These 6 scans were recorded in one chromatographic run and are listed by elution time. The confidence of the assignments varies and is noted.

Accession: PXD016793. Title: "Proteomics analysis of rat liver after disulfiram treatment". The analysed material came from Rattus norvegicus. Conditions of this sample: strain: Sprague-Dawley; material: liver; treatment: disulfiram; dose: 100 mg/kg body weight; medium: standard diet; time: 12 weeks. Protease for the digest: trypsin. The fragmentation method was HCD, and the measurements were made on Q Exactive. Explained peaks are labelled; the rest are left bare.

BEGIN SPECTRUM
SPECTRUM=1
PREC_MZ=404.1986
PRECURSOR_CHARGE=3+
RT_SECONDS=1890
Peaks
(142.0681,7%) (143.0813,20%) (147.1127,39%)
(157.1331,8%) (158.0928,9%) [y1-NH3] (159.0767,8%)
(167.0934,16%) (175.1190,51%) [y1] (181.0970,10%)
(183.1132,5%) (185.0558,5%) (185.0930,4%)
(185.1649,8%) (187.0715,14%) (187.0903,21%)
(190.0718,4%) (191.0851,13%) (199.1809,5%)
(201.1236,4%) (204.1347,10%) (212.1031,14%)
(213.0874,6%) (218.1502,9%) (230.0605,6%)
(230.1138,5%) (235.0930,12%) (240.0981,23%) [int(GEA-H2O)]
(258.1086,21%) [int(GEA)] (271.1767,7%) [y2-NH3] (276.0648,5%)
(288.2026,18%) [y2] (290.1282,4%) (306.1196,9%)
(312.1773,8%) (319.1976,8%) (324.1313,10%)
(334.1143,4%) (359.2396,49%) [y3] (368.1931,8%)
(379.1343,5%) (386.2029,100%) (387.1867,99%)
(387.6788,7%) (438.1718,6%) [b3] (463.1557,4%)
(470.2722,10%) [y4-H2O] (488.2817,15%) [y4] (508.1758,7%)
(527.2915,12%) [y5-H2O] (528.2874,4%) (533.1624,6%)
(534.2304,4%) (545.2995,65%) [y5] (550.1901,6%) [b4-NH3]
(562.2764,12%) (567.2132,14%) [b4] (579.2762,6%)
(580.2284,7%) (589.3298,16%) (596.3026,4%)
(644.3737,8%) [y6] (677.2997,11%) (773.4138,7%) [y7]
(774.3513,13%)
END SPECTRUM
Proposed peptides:
- (cam)-NEHEVGEAIR (0.35)
- NEH(cam)EVGEAIR (0.35)
- none of these (0.30)
The peaks do not settle the modification site.

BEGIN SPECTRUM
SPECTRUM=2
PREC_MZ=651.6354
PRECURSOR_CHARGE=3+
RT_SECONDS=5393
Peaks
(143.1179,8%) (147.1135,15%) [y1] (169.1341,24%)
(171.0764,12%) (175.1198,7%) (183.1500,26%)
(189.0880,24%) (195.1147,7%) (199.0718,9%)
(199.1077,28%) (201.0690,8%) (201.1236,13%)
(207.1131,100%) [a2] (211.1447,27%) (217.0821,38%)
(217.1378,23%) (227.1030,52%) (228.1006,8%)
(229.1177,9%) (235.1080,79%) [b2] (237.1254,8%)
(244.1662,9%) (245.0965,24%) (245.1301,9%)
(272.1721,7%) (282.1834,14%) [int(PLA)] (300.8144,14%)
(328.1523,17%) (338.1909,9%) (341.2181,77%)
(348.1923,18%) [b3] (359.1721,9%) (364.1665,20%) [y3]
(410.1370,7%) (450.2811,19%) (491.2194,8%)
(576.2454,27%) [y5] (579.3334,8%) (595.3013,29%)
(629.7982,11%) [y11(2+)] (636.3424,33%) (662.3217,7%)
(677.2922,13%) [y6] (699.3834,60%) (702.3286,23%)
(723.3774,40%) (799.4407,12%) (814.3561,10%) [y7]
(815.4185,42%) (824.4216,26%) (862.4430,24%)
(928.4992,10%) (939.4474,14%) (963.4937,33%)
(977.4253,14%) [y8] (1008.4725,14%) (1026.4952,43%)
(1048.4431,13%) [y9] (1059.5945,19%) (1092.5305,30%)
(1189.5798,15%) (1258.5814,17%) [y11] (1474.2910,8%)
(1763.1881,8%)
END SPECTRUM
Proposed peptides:
- AYLMSQPLAYHTPDC(cam)GK picked at isotope +1 (0.85)
- none of these (0.15)

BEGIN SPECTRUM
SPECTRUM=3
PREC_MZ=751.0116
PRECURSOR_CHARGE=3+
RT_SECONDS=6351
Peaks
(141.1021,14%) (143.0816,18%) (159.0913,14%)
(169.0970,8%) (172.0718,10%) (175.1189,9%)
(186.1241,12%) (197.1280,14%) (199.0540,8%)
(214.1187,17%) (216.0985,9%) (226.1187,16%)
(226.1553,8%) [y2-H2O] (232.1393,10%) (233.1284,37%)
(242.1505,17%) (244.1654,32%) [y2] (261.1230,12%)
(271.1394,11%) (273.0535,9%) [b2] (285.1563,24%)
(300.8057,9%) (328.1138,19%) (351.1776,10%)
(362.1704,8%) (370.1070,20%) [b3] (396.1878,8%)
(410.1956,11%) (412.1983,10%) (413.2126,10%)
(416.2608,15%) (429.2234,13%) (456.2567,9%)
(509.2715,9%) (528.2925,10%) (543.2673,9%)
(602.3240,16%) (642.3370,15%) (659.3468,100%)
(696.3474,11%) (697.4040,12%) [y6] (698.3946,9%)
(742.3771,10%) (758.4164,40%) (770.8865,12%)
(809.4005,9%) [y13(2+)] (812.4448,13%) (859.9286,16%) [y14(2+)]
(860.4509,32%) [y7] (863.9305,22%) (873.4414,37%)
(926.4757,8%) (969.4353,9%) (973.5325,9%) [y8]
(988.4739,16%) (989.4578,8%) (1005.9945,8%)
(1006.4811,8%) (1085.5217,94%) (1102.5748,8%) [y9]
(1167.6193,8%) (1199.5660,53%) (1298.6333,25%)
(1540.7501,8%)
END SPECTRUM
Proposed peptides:
- C(pyrocam)EPYTNLC(cam)QEIYSHTKPK (0.40)
- none of these (0.60)

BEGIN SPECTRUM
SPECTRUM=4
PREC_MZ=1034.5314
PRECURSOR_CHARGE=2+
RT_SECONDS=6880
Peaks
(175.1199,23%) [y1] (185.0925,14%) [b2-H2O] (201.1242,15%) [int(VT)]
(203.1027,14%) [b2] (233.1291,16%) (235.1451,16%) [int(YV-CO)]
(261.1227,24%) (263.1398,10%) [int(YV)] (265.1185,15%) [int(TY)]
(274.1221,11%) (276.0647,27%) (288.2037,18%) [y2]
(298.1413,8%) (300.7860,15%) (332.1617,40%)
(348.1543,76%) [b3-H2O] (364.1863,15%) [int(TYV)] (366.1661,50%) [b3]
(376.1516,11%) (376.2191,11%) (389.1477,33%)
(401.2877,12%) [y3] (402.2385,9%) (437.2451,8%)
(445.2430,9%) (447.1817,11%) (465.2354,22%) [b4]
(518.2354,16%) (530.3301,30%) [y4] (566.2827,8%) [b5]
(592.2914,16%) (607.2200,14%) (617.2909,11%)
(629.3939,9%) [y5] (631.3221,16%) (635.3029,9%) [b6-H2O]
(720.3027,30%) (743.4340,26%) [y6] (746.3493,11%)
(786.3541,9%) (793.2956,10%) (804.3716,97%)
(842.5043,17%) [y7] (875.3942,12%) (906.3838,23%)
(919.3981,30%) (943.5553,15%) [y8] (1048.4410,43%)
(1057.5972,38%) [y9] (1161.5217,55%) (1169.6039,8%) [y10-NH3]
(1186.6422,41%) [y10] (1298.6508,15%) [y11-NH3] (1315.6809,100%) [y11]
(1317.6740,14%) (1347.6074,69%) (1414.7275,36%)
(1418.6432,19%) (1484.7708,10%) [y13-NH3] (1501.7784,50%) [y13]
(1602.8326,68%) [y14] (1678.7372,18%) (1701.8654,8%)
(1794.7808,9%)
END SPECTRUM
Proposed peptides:
- TTYVTSVEENTVNVELLR picked at isotope +1 (0.99)

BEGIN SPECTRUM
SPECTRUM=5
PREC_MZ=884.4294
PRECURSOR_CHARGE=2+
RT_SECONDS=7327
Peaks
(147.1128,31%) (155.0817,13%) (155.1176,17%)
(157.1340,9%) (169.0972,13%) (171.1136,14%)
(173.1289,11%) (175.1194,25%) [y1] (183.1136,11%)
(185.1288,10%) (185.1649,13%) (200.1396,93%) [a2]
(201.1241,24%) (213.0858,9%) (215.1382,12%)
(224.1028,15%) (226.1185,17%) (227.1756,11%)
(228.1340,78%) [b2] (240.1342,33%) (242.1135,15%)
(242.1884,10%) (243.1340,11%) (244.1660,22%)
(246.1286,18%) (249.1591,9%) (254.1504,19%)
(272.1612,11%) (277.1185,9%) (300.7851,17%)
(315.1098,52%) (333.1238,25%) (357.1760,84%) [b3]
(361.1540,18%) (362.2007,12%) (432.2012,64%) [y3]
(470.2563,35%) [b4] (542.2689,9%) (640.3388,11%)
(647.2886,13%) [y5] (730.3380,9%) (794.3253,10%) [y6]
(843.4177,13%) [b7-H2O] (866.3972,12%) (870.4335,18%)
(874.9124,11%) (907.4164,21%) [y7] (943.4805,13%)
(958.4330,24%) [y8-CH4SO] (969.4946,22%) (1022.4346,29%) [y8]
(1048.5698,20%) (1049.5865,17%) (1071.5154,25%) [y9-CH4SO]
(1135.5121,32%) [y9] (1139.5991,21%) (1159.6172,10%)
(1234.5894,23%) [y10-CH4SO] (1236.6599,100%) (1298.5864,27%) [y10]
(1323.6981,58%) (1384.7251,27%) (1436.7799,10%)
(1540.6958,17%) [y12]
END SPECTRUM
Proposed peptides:
- (cam)-GLELYLDLM(ox)SQPC(cam)R (0.70)
- none of these (0.30)

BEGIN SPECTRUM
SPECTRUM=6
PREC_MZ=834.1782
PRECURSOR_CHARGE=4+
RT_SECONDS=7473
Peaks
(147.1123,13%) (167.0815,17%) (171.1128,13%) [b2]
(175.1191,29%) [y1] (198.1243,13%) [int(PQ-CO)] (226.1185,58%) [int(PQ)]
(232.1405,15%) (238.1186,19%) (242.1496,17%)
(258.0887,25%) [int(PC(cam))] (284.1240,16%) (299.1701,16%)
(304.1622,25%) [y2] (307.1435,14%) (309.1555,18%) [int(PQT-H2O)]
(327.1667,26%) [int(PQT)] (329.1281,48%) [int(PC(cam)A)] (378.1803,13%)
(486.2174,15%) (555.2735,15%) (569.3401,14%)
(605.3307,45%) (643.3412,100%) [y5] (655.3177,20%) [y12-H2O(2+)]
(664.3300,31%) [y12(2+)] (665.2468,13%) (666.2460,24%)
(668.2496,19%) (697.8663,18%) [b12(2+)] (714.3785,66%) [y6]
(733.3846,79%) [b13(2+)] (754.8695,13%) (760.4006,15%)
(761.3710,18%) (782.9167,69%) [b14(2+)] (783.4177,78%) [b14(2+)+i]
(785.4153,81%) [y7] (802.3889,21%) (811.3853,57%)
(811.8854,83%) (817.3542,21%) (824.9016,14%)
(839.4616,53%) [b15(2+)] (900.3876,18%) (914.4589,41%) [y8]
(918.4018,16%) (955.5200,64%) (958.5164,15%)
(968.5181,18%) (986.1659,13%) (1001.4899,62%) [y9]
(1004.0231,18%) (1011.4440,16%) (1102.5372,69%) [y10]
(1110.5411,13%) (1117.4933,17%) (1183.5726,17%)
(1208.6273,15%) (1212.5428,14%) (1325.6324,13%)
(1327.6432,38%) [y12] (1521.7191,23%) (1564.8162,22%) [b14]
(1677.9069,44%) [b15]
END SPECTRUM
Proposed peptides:
- VAVEPHPELHVWAVLPC(cam)APQTSEAAPLEER picked at isotope +1 (0.99)